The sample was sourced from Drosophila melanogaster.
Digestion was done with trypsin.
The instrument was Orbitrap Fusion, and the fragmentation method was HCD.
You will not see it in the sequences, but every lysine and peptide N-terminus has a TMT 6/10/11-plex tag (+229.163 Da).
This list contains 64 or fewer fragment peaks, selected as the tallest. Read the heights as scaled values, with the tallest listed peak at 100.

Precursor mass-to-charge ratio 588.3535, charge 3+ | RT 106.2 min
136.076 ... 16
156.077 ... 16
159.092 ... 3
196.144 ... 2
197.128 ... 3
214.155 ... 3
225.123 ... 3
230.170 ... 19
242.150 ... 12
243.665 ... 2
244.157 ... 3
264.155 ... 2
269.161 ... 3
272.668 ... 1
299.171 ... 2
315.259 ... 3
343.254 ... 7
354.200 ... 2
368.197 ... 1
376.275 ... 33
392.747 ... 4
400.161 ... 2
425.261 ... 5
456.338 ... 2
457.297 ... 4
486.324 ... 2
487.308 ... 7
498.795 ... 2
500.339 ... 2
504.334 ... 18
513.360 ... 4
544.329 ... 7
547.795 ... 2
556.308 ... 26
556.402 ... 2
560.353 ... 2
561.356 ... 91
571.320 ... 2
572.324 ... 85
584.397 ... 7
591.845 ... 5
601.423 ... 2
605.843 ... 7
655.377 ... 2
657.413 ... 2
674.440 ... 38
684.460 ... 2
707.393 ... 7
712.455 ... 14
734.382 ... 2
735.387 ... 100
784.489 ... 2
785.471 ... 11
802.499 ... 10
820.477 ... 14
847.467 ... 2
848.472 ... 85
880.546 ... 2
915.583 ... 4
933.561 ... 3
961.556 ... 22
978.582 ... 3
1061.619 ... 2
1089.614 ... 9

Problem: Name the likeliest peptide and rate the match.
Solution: {"LNDYILQLGQK": "99%"}

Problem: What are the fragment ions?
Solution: 136.076: immonium Y | 214.155: int LQ-CO | 230.170: tag ion | 242.150: int LQ | 244.157: y2-NH3^2 | 272.668: y3-NH3^2 | 299.171: int QLG | 315.259: a1 | 343.254: b1 | 376.275: y1 | 457.297: b2 | 486.324: y2-H2O | 487.308: y2-NH3 | 504.334: y2 | 544.329: a3 | 561.356: y3 | 572.324: b3 | 657.413: y4-NH3 | 674.440: y4 | 707.393: a4 | 735.387: b4 | 785.471: y5-NH3 | 802.499: y5 | 820.477: a5 | 848.472: b5 | 915.583: y6 | 933.561: a6 | 961.556: b6 | 1061.619: a7 | 1089.614: b7

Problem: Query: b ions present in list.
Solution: b1, b2, b3, b4, b5, b6 and b7.

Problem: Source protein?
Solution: SD07787p (Mipep, Q8T8Q1), residues 189 to 199.

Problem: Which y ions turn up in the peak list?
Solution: y1, y2, y3, y4, y5 and y6.

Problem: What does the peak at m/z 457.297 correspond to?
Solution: m/z 457.297 is labelled b2, which refers to the first 2 residues (LN), charge 1+.